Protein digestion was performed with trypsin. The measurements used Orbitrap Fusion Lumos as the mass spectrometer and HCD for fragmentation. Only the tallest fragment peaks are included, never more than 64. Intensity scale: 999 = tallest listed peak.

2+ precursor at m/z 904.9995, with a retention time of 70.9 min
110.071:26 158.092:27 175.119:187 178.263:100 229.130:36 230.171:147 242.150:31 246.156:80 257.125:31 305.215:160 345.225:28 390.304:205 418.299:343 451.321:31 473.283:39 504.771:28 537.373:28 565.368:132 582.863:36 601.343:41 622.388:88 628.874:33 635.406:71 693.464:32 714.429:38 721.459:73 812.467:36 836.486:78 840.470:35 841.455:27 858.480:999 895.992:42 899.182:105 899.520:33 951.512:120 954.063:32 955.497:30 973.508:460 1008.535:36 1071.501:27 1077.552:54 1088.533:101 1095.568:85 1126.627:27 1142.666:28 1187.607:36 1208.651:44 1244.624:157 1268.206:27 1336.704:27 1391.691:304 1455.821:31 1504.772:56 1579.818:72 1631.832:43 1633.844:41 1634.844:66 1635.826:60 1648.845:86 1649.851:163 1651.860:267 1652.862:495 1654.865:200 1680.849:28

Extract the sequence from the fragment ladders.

The precursor's neutral mass is 1807.984 Da, given m/z 904.9995 and charge 2+.

y fragments, read from the C-terminus, starting with one water and one proton (19.018):
y1 175.119: +156.101 = R
y2 246.156: +71.037 = A
y3 345.225: +99.069 = V
y4 473.283: +128.058 = Q
y5 601.343: +128.060 = Q
y6 714.429: +113.086 = L/I
y8 858.480: +144.051 = possibly G + S
y9 973.508: +115.028 = D
y10 1088.533: +115.025 = D
y11 1187.607: +99.074 = V
y12 1244.624: +57.017 = G
y13 1391.691: +147.067 = F
Between the last y ion and the whole peptide (MH+): 417.30 = L/I with the terminal +304.21

b ions, from the N-terminus, starting at a proton (1.007):
b1 418.299: +417.292 = L/I with the terminal +304.21
b2 565.368: +147.069 = F
b3 622.388: +57.020 = G
b4 721.459: +99.071 = V
b5 836.486: +115.027 = D
b6 951.512: +115.026 = D
b7 1008.535: +57.023 = G
b8 1095.568: +87.033 = S
b9 1208.651: +113.083 = L/I
b10 1336.704: +128.053 = Q

Record: peptide [TMTpro]-LFGVDDGSLQQVAR, matched; mass 1807.975 Da, calculated. Caveat: nothing in these steps tells L from I.

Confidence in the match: very strong, 99%
Explained peaks:
  175.119 y1
  246.156 y2
  345.225 y3
  473.283 y4
  601.343 y5
  714.429 y6
  858.480 y8
  973.508 y9
  1088.533 y10
  1187.607 y11
  1244.624 y12
  1391.691 y13
  418.299 b1
  565.368 b2
  622.388 b3
  721.459 b4
  836.486 b5
  951.512 b6
  1008.535 b7
  1095.568 b8
  1208.651 b9
  1336.704 b10
  158.092 y1-NH3
  229.130 y2-NH3
  840.470 y8-H2O
  841.455 y8-NH3
  955.497 y9-H2O
  1071.501 y10-NH3
  1077.552 b8-H2O
  390.304 a1
  537.373 a2
  693.464 a4
  895.992 precursor-H2O²⁺
  242.150 int. LQ
  257.125 int. QQ
  305.215 cleaved tag